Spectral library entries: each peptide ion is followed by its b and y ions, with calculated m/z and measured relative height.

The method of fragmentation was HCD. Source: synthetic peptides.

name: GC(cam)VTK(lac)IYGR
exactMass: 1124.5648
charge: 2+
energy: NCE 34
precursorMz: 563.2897
msms:
  - mass: 175.119
    height: 1448
    label: "y1"
  - mass: 232.140
    height: 1724
    label: "y2"
  - mass: 317.128
    height: 158
    label: "b3"
  - mass: 354.706
    height: 141
    label: "y5^2+"
  - mass: 395.204
    height: 2593
    label: "y3"
  - mass: 405.229
    height: 454
    label: "y6^2+"
  - mass: 418.175
    height: 145
    label: "b4"
  - mass: 508.288
    height: 3276
    label: "y4"
  - mass: 708.404
    height: 3350
    label: "y5"
  - mass: 809.452
    height: 10000
    label: "y6"
  - mass: 908.520
    height: 5908
    label: "y7"
  - mass: 951.460
    height: 107
    label: "b8"

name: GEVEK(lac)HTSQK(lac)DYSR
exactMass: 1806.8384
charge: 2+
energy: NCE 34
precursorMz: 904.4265
msms:
  - mass: 175.119
    height: 2139
    label: "y1"
  - mass: 187.071
    height: 2095
    label: "b2"
  - mass: 262.151
    height: 900
    label: "y2"
  - mass: 286.140
    height: 1879
    label: "b3"
  - mass: 415.182
    height: 1364
    label: "b4"
  - mass: 425.214
    height: 4480
    label: "y3"
  - mass: 540.241
    height: 1110
    label: "y4"
  - mass: 597.281
    height: 2235
    label: "y9^2+"
  - mass: 615.298
    height: 970
    label: "b5"
  - mass: 697.339
    height: 1481
    label: "y10^2+"
  - mass: 740.357
    height: 1465
    label: "y5"
  - mass: 752.357
    height: 1500
    label: "b6"
  - mass: 761.860
    height: 610
    label: "y11^2+"
  - mass: 811.394
    height: 1029
    label: "y12^2+"
  - mass: 853.405
    height: 990
    label: "b7"
  - mass: 868.416
    height: 1121
    label: "y6"
  - mass: 955.448
    height: 6040
    label: "y7"
  - mass: 1056.496
    height: 10000
    label: "y8"
  - mass: 1193.555
    height: 9761
    label: "y9"
  - mass: 1383.639
    height: 572
    label: "b11"
  - mass: 1393.671
    height: 2299
    label: "y10"
  - mass: 1522.713
    height: 1295
    label: "y11"
  - mass: 1546.702
    height: 237
    label: "b12"

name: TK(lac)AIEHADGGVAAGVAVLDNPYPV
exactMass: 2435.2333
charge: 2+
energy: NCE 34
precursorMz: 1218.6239
msms:
  - mass: 215.139
    height: 10000
    label: "y2"
  - mass: 302.171
    height: 392
    label: "b2"
  - mass: 373.208
    height: 874
    label: "b3"
  - mass: 378.202
    height: 382
    label: "y3"
  - mass: 475.255
    height: 903
    label: "y4"
  - mass: 611.807
    height: 880
    label: "b12^2+"
  - mass: 647.325
    height: 662
    label: "b13^2+"
  - mass: 675.836
    height: 2373
    label: "b14^2+"
  - mass: 725.370
    height: 882
    label: "b15^2+"
  - mass: 752.394
    height: 608
    label: "b6"
  - mass: 760.889
    height: 568
    label: "b16^2+"
  - mass: 823.431
    height: 899
    label: "b7"
  - mass: 938.458
    height: 1440
    label: "b8"
  - mass: 1052.501
    height: 1359
    label: "b10"
  - mass: 1151.569
    height: 1976
    label: "b11"
  - mass: 1222.606
    height: 2134
    label: "b12"
  - mass: 1293.643
    height: 1445
    label: "b13"
  - mass: 1350.665
    height: 1528
    label: "b14"
  - mass: 1449.733
    height: 1704
    label: "b15"
  - mass: 1520.770
    height: 1649
    label: "b16"
  - mass: 1619.839
    height: 989
    label: "b17"
  - mass: 1732.923
    height: 442
    label: "b18"
  - mass: 1961.993
    height: 422
    label: "b20"

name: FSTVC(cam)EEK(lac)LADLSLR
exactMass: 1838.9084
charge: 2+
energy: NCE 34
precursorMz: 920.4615
msms:
  - mass: 175.119
    height: 9683
    label: "y1"
  - mass: 235.108
    height: 1866
    label: "b2"
  - mass: 288.203
    height: 2345
    label: "y2"
  - mass: 375.235
    height: 8291
    label: "y3"
  - mass: 435.224
    height: 1134
    label: "b4"
  - mass: 488.319
    height: 10000
    label: "y4"
  - mass: 603.346
    height: 3928
    label: "y5"
  - mass: 674.383
    height: 5977
    label: "y6"
  - mass: 787.467
    height: 8662
    label: "y7"
  - mass: 987.583
    height: 7837
    label: "y8"
  - mass: 1116.626
    height: 8237
    label: "y9"
  - mass: 1237.577
    height: 1077
    label: "b10"
  - mass: 1245.668
    height: 5640
    label: "y10"

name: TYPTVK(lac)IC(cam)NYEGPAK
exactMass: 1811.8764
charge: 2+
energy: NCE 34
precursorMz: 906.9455
msms:
  - mass: 147.113
    height: 5117
    label: "y1"
  - mass: 218.150
    height: 2461
    label: "y2"
  - mass: 265.118
    height: 2083
    label: "b2"
  - mass: 315.203
    height: 3914
    label: "y3"
  - mass: 362.171
    height: 1379
    label: "b3"
  - mass: 372.224
    height: 10000
    label: "y4"
  - mass: 463.219
    height: 970
    label: "b4"
  - mass: 501.267
    height: 3176
    label: "y5"
  - mass: 664.330
    height: 2654
    label: "y6"
  - mass: 778.373
    height: 3247
    label: "y7"

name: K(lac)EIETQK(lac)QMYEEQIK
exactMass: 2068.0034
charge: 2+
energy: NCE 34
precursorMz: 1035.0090
msms:
  - mass: 147.113
    height: 917
    label: "y1"
  - mass: 260.197
    height: 889
    label: "y2"
  - mass: 330.166
    height: 10000
    label: "b2"
  - mass: 388.255
    height: 1315
    label: "y3"
  - mass: 443.250
    height: 5303
    label: "b3"
  - mass: 517.298
    height: 2610
    label: "y4"
  - mass: 646.341
    height: 2852
    label: "y5"
  - mass: 809.404
    height: 2947
    label: "y6"
  - mass: 940.444
    height: 3740
    label: "y7"
  - mass: 1068.503
    height: 2495
    label: "y8"
  - mass: 1268.619
    height: 2859
    label: "y9"
  - mass: 1396.678
    height: 1006
    label: "y10"
  - mass: 1497.725
    height: 3274
    label: "y11"
  - mass: 1626.768
    height: 2159
    label: "y12"
  - mass: 1739.852
    height: 854
    label: "y13"

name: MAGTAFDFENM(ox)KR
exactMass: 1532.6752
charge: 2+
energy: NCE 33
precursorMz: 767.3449
msms:
  - mass: 175.119
    height: 7812
    label: "y1"
  - mass: 203.085
    height: 6533
    label: "b2"
  - mass: 260.106
    height: 3711
    label: "b3"
  - mass: 361.154
    height: 3098
    label: "b4"
  - mass: 551.753
    height: 2537
    label: "y8^2+"
  - mass: 587.271
    height: 1675
    label: "y9^2+"
  - mass: 637.795
    height: 1639
    label: "y10^2+"
  - mass: 666.306
    height: 4011
    label: "y11^2+"
  - mass: 693.335
    height: 1931
    label: "y5"
  - mass: 701.825
    height: 3755
    label: "y12^2+"
  - mass: 840.403
    height: 6646
    label: "y6"
  - mass: 955.430
    height: 10000
    label: "y7"
  - mass: 1102.499
    height: 8730
    label: "y8"
  - mass: 1173.536
    height: 6021
    label: "y9"
  - mass: 1274.583
    height: 1781
    label: "y10"
  - mass: 1331.605
    height: 2312
    label: "y11"